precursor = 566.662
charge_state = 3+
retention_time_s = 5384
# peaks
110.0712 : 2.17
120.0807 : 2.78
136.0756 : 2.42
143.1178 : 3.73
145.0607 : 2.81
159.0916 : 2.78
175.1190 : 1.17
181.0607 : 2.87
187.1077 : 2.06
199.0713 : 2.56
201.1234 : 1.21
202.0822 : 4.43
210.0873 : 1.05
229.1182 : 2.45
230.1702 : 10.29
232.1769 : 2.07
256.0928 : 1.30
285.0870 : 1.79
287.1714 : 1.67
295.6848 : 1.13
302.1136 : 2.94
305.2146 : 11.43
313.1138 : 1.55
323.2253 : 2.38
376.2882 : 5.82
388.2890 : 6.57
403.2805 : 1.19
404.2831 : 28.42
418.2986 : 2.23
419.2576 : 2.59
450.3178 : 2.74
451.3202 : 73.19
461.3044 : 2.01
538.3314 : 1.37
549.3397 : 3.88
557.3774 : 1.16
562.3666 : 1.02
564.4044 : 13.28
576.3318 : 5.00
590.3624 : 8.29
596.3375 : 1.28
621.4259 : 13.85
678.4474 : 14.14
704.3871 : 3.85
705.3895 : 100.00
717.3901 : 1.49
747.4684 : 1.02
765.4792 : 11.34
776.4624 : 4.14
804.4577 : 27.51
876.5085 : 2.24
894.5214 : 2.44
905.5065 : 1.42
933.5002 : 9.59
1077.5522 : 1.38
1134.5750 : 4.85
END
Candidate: (+304.21)-VWDVESGGLK(+304.21)
Probability: 0.99
Molecular formula: C65[13C]14H126N14[15N]4O22; Theoretical neutral mass: 1696.9645 Da; Intensity explained: 82%; Bond coverage: 9 of 9; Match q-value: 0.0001; Precursor neutral mass: 1696.964 Da; Stretches of unproven order: none
Annotation: {"145.0607": "internal SG", "159.0916": "imm W", "201.1234": "internal VE-CO", "202.0822": "internal SGG", "229.1182": "internal VE", "302.1136": "internal WD", "305.2146": "tag ion", "376.2882": "a1", "404.2831": "b1", "451.3202": "y1", "562.3666": "a2", "564.4044": "y2", "590.3624": "b2", "621.4259": "y3", "678.4474": "y4", "705.3895": "b3", "747.4684": "y5-H2O", "765.4792": "y5", "776.4624": "a4", "804.4577": "b4", "876.5085": "y6-H2O", "894.5214": "y6", "905.5065": "a5", "933.5002": "b5", "1077.5522": "b7", "1134.5750": "b8"}

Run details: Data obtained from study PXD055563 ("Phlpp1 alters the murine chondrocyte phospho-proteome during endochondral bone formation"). The sample derives from Mus musculus. Sample details: material: chondrocytes; extract: total protein (unenriched); fraction: 08. Peptides were generated by digestion with trypsin. Tandem mass spectra were obtained on Orbitrap Fusion Lumos.